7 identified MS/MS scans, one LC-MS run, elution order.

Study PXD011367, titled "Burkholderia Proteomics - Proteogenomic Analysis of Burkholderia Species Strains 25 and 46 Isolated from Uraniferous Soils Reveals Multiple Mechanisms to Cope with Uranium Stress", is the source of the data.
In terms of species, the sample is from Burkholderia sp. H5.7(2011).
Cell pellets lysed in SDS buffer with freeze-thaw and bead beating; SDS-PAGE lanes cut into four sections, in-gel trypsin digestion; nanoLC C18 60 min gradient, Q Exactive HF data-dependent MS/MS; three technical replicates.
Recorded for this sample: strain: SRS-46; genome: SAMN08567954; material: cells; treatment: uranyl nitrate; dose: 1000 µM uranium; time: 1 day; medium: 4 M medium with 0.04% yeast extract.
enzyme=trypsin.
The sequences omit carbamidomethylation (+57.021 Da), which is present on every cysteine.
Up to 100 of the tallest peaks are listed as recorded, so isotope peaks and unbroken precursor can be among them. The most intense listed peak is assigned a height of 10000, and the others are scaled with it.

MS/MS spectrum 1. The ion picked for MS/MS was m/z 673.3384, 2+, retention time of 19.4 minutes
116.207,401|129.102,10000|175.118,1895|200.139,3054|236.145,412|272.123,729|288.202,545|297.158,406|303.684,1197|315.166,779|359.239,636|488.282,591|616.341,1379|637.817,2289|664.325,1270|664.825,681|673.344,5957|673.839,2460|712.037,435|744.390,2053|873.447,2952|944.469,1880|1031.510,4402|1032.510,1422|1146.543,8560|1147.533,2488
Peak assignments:
- 175.118: y1+
- 288.202: y2+
- 359.239: y3+
- 488.282: y4+
- 616.341: y5+
- 744.390: y6+
- 873.447: y7+
- 944.469: y8+
- 1031.510: y9+
- 1146.543: y10+
- 637.817: y11++
- 200.139: b2+
- 315.166: b3+
- 297.158: b3-H2O+
- 664.325: parent-H2O++
- 664.825: parent-H2O++ M+1
- 1032.510: y9+ M+1
Best candidate: AKDSAEQQEAIR (prob. 0.99)
Modified residues: none
Calculated mass: 1344.6634 Da
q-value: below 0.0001

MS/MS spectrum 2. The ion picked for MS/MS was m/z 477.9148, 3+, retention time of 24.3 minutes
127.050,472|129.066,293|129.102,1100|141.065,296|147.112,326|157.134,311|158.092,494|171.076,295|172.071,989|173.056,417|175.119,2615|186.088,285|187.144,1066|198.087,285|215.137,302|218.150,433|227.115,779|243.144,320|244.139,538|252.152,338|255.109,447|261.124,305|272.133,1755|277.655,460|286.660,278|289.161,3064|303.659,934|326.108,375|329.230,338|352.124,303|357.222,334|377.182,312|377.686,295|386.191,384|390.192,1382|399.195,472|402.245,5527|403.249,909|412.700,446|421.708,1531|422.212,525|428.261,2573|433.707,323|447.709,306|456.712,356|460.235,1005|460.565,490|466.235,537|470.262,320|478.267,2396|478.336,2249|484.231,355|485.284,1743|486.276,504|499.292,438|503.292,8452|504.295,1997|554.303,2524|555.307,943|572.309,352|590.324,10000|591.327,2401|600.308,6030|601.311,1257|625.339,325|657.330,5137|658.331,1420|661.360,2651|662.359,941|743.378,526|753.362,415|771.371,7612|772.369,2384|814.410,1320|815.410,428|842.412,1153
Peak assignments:
- 175.119: y1+
- 289.161: y2+
- 402.245: y3+
- 503.292: y4+
- 252.152: y4++
- 590.324: y5+
- 661.360: y6+
- 244.139: b2+
- 357.222: b3+
- 428.261: b4+
- 485.284: b5+
- 243.144: b5++
- 600.308: b6+
- 657.330: b7+
- 771.371: b8+
- 386.191: b8++
- 842.412: b9+
- 421.708: b9++
- 158.092: y1-NH3+
- 272.133: y2-NH3+
- 572.309: y5-H2O+
- 286.660: y5-H2O++
- 814.410: y8-H2O+
- 227.115: b2-NH3+
- 753.362: b8-H2O+
- 377.182: b8-H2O++
- 412.700: b9-H2O++
- 456.712: b10-NH3++
- 329.230: a3+
- 743.378: a8+
- 129.066: int AG
- 172.071: int GN
- 173.056: int GD
- 186.088: int NA
- 187.144: int TI-CO
- 215.137: int TI
- 377.686: b8-H2O++ M+1
- 403.249: y3+ M+1
- 422.212: b9++ M+1
- 504.295: y4+ M+1
- 591.327: y5+ M+1
- 601.311: b6+ M+1
- 658.331: b7+ M+1
- 662.359: y6+ M+1
- 772.369: b8+ M+1
- 815.410: y8-H2O+ M+1
Best candidate: SRLAGDGNASTINR (prob. 0.99)
Modified residues: none
Calculated mass: 1430.7226 Da
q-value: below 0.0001

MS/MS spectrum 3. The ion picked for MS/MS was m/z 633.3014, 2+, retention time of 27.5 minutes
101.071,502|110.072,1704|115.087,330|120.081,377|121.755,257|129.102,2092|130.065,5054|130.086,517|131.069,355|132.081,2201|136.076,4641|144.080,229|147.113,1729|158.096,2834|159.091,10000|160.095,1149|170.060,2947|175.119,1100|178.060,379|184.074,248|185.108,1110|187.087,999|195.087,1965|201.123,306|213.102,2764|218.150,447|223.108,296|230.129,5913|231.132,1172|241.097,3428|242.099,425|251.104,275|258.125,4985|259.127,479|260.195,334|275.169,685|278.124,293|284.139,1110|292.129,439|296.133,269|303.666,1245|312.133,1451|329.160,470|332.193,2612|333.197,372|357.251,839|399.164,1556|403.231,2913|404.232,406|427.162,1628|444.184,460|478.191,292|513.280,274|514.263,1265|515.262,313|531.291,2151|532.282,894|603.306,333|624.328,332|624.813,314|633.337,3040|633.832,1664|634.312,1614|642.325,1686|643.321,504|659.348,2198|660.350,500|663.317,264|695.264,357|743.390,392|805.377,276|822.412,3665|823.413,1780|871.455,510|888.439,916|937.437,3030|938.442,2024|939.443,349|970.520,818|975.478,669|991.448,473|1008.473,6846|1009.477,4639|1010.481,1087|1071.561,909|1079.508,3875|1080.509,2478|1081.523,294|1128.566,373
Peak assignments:
- 147.113: y1+
- 218.150: y2+
- 275.169: y3+
- 332.193: y4+
- 403.231: y5+
- 531.291: y6+
- 659.348: y7+
- 822.412: y8+
- 937.437: y9+
- 1008.473: y10+
- 1079.508: y11+
- 258.125: b2+
- 329.160: b3+
- 444.184: b4+
- 129.102: y1-H2O+
- 130.086: y1-NH3+
- 201.123: y2-NH3+
- 514.263: y6-NH3+
- 642.325: y7-NH3+
- 805.377: y8-NH3+
- 991.448: y10-NH3+
- 230.129: a2+
- 292.129: int YQ
- 478.191: int ADYQ
- 101.071: imm. Q
- 136.076: imm. Y
- 159.091: imm. W
- 160.095: imm. W M+1
- 231.132: a2+ M+1
- 259.127: b2+ M+1
- 333.197: y4+ M+1
- 404.232: y5+ M+1
- 515.262: y6-NH3+ M+1
- 660.350: y7+ M+1
- 823.413: y8+ M+1
- 938.442: y9+ M+1
- 939.443: y9+ M+2
- 1009.477: y10+ M+1
- 1010.481: y10+ M+2
- 1080.509: y11+ M+1
Best candidate: WAADYQQAGGAK (prob. 0.99)
Modified residues: none
Calculated mass: 1264.5836 Da
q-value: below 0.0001

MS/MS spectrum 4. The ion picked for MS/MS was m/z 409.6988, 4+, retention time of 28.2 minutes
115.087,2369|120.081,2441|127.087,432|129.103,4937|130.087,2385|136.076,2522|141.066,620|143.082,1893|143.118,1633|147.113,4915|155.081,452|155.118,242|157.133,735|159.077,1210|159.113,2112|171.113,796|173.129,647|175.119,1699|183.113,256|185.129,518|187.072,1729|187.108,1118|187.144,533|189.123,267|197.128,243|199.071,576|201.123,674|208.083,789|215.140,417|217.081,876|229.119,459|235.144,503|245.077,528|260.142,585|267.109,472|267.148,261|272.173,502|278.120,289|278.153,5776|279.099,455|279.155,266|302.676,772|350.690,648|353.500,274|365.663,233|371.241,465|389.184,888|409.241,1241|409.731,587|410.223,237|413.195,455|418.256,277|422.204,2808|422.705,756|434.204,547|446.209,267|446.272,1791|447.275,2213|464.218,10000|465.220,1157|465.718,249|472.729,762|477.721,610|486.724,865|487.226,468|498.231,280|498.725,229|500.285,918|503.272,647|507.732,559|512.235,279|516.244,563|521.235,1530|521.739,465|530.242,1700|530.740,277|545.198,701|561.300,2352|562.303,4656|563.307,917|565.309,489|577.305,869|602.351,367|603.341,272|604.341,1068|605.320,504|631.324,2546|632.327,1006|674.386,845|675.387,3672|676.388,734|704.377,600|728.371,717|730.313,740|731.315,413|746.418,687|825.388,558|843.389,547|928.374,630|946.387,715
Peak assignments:
- 147.113: y1+
- 278.153: y2+
- 464.218: y4+
- 577.305: y5+
- 171.113: b2+
- 565.309: b5+
- 728.371: b6+
- 422.204: b7++
- 486.724: b8++
- 530.242: b9++
- 129.103: y1-H2O+
- 130.087: y1-NH3+
- 260.142: y2-H2O+
- 389.184: y3-H2O+
- 446.209: y4-H2O+
- 418.256: b4-H2O+
- 825.388: b7-H2O+
- 413.195: b7-H2O++
- 477.721: b8-H2O++
- 521.235: b9-H2O++
- 143.118: a2+
- 545.198: int HEYD
- 136.076: imm. Y
- 279.155: y2+ M+1
- 422.705: b7++ M+1
- 465.220: y4+ M+1
- 487.226: b8++ M+1
- 521.739: b9-H2O++ M+1
- 530.740: b9++ M+1
Best candidate: LGKHEYDESIGEMK (prob. 0.99)
Modified residues: none
Calculated mass: 1634.7610 Da
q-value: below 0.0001

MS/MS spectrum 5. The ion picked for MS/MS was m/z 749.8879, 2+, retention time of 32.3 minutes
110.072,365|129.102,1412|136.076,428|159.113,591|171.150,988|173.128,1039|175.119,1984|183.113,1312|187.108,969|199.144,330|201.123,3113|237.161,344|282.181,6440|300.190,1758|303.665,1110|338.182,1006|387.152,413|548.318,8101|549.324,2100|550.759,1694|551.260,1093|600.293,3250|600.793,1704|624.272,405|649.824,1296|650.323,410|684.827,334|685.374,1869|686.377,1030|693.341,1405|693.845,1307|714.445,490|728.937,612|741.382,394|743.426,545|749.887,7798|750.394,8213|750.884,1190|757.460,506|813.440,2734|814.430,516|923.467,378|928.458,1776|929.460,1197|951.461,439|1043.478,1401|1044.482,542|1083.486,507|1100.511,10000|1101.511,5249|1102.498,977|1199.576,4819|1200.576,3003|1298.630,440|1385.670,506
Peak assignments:
- 175.119: y1+
- 338.182: y2+
- 548.318: y4+
- 685.374: y5+
- 813.440: y6+
- 928.458: y7+
- 1043.478: y8+
- 1100.511: y9+
- 550.759: y9++
- 1199.576: y10+
- 600.293: y10++
- 1298.630: y11+
- 649.824: y11++
- 1385.670: y12+
- 693.341: y12++
- 201.123: b2+
- 300.190: b3+
- 951.461: b9+
- 1083.486: y9-NH3+
- 684.827: y12-NH3++
- 183.113: b2-H2O+
- 282.181: b3-H2O+
- 173.128: a2+
- 741.382: parent-NH3++
- 749.887: parent++
- 159.113: int SV-CO
- 171.150: int VV-CO
- 187.108: int SV
- 199.144: int VV
- 387.152: int VGDD
- 110.072: imm. H
- 136.076: imm. Y
- 549.324: y4+ M+1
- 551.260: y9++ M+1
- 600.793: y10++ M+1
- 650.323: y11++ M+1
- 686.377: y5+ M+1
- 693.845: y12++ M+1
- 750.394: parent++ M+1
- 929.460: y7+ M+1
- 1044.482: y8+ M+1
- 1101.511: y9+ M+1
- 1200.576: y10+ M+1
Best candidate: ISVVGDDQHPLYR (prob. 0.99)
Modified residues: none
Calculated mass: 1497.7576 Da
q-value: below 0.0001

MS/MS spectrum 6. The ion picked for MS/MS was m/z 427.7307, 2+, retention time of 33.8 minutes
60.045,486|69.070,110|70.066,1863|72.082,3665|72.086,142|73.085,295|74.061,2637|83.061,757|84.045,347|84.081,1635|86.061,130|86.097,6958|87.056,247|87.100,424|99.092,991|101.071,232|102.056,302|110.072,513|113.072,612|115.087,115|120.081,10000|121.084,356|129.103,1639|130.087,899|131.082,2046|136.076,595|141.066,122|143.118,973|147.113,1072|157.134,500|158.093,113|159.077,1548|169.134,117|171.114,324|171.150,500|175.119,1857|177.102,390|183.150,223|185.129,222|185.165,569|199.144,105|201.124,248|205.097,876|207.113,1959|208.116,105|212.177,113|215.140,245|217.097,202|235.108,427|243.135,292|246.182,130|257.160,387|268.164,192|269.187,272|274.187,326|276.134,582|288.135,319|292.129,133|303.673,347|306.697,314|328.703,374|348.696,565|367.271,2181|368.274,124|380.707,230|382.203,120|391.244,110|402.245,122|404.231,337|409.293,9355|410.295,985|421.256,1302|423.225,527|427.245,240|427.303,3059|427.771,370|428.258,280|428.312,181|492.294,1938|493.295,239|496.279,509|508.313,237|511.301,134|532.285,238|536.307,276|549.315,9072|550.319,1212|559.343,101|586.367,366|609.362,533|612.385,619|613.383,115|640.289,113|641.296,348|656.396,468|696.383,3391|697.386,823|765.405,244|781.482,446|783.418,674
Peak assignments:
- 175.119: y1+
- 274.187: y2+
- 421.256: y3+
- 492.294: y4+
- 549.315: y5+
- 696.383: y6+
- 348.696: y6++
- 783.418: y7+
- 159.077: b2+
- 158.093: y1-NH3+
- 257.160: y2-NH3+
- 404.231: y3-NH3+
- 532.285: y5-NH3+
- 765.405: y7-H2O+
- 141.066: b2-H2O+
- 288.135: b3-H2O+
- 131.082: a2+
- 177.102: int FG-CO
- 205.097: int FG
- 207.113: int SF-CO
- 217.097: int SF-H2O
- 235.108: int SF
- 276.134: int FGA
- 292.129: int SFG
- 60.045: imm. S
- 72.082: imm. V
- 120.081: imm. F
- 73.085: imm. V M+1
- 121.084: imm. F M+1
- 208.116: int SF-CO M+1
- 493.295: y4+ M+1
- 550.319: y5+ M+1
- 697.386: y6+ M+1
Best candidate: ASFGAFVR (prob. 0.99)
Modified residues: none
Calculated mass: 853.4446 Da
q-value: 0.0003

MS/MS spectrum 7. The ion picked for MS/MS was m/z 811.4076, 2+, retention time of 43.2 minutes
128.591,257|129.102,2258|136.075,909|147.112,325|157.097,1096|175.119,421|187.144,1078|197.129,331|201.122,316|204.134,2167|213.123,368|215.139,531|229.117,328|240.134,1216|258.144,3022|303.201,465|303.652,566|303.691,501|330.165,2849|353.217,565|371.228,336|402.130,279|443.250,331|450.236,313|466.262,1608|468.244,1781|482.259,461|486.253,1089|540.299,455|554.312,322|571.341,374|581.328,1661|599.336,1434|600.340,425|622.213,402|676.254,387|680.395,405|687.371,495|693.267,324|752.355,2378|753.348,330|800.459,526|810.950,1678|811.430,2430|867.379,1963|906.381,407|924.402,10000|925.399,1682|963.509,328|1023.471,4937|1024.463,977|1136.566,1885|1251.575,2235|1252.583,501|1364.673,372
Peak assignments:
- 147.112: y1+
- 204.134: y2+
- 303.201: y3+
- 466.262: y4+
- 752.355: y7+
- 867.379: y8+
- 924.402: y9+
- 1023.471: y10+
- 1136.566: y11+
- 1251.575: y12+
- 1364.673: y13+
- 157.097: b2+
- 258.144: b3+
- 371.228: b4+
- 486.253: b5+
- 599.336: b6+
- 906.381: y9-H2O+
- 240.134: b3-H2O+
- 353.217: b4-H2O+
- 468.244: b5-H2O+
- 581.328: b6-H2O+
- 680.395: b7-H2O+
- 129.102: a2+
- 571.341: a6+
- 187.144: int TL-CO
- 197.129: int TL-H2O
- 201.122: int VT
- 215.139: int TL
- 229.117: int LD
- 330.165: int TLD
- 443.250: int TLDL
- 136.075: imm. Y
- 600.340: b6+ M+1
- 925.399: y9+ M+1
- 1252.583: y12+ M+1
Best candidate: GVTLDLVGDGNDYVGK (prob. 0.99)
Modified residues: none
Calculated mass: 1620.7995 Da
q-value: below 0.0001